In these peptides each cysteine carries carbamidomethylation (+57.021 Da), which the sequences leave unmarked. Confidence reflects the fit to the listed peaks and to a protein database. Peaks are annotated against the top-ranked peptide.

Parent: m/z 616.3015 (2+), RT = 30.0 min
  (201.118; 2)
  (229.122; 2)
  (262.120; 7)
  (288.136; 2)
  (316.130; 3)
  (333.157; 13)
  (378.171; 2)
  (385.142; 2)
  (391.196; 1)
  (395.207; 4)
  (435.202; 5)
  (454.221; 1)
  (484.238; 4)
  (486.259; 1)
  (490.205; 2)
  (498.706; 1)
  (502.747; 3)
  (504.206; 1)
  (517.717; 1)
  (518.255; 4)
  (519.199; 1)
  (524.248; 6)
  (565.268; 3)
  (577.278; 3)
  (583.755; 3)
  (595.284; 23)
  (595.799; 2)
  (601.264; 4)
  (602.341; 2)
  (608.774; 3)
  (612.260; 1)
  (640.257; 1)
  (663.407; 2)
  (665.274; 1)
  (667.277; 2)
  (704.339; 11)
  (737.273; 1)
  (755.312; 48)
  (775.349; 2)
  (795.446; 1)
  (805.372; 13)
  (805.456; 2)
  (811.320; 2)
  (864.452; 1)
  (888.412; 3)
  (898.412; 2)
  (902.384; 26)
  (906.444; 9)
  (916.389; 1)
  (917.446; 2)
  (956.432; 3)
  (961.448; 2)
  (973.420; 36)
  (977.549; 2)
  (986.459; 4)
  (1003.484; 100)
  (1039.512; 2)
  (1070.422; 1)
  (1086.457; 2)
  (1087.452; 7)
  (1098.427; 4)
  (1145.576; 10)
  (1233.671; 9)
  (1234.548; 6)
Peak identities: 1003.484 (y8); 805.372 (y6); 704.339 (y5); 906.444 (y7); 601.264 (int. PTTWD); 518.255 (y4); 986.459 (y8-17); 888.412 (y7-18); 229.122 (b2); 504.206 (int. TTWD)
Candidates:
- EVPTTWDEVR - 99%
PTMs: none | Molecular formula: C54H82N14O19 | Theoretical neutral mass: 1230.5881 Da | Mass error: +0.3 ppm | Bond coverage: 5 of 9 | Protein match: Glycosyl-hydrolase 97 C-terminal, oligomerisation (SAMN05444388_11730, A0A1M5VFI7) | Location: 553-562 | Taxon: Flavobacterium johnsoniae | Measured neutral mass: 1230.588 Da | Order not fixed by the main ion series: E1-V2, D7-R10

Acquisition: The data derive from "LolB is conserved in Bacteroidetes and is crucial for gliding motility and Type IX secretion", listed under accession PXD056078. Species: Flavobacterium johnsoniae. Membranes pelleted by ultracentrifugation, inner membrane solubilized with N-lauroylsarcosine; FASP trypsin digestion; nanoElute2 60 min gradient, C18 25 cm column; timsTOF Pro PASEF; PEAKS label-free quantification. The protease here was trypsin. What were the spectra measured on? timsTOF Pro.